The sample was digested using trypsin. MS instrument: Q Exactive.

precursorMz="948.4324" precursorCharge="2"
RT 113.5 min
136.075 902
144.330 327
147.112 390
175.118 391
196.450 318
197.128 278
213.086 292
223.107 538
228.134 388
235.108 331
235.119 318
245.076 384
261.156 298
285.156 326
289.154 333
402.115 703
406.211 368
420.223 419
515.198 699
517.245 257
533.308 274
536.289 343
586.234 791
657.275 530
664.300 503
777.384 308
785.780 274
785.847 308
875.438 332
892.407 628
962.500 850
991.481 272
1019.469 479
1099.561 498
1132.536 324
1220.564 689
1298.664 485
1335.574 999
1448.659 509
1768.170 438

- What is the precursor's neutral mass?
  Subtract 1.00728 from the m/z and multiply the result by 2: 1894.850 Da.

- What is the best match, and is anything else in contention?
  GGLGYLDDNVDIEEQMK (good)

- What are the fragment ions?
  - 147.112: y1
- 406.211: y3
- 664.300: y5
- 777.384: y6
- 892.407: y7
- 991.481: y8
- 1220.564: y10
- 1335.574: y11
- 1448.659: y12
- 228.134: b3
- 285.156: b4
- 517.245: y4-H2O
- 136.075: immonium Y